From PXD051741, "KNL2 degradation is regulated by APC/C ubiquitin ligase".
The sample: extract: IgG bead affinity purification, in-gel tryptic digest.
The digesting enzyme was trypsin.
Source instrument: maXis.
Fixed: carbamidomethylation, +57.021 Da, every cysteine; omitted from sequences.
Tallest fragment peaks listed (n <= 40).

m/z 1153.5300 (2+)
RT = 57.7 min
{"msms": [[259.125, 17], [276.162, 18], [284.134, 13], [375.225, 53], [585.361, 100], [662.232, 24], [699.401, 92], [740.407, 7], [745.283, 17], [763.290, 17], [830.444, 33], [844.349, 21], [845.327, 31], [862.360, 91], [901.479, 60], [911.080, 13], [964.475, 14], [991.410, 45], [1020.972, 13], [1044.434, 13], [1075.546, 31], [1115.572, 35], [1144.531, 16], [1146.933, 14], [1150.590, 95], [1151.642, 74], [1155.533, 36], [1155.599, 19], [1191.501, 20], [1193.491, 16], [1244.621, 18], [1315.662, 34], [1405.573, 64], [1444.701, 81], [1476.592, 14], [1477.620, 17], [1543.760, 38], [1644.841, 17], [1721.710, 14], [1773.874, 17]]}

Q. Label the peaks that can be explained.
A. {"y2-NH3": 259.125, "y3": 375.225, "y5": 585.361, "b6": 662.232, "y6": 699.401, "b7-H2O": 745.283, "b7": 763.290, "y7": 830.444, "b8-H2O": 844.349, "b8-NH3": 845.327, "b8": 862.360, "y8": 901.479, "b9": 991.410, "b10-H2O": 1044.434, "y10": 1115.572, "precursor-H2O 2+": 1144.531, "b11": 1191.501, "y11": 1244.621, "y12": 1315.662, "b13": 1405.573, "y13": 1444.701, "b14": 1476.592, "y14": 1543.760, "y15": 1644.841, "b16": 1721.710}

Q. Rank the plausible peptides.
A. DSAMEQTVEAEDVAMNPIVEK
How sure: 99%

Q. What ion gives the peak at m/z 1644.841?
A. m/z 1644.841 is identified as y15, representing the last 15 residues (TVEAEDVAMNPIVEK), charge 1+.

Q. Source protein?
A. RING/FYVE/PHD zinc finger superfamily protein (At1g50620, Q9C6P8), residues 433 to 453; it is shared, with other genes numbering 3.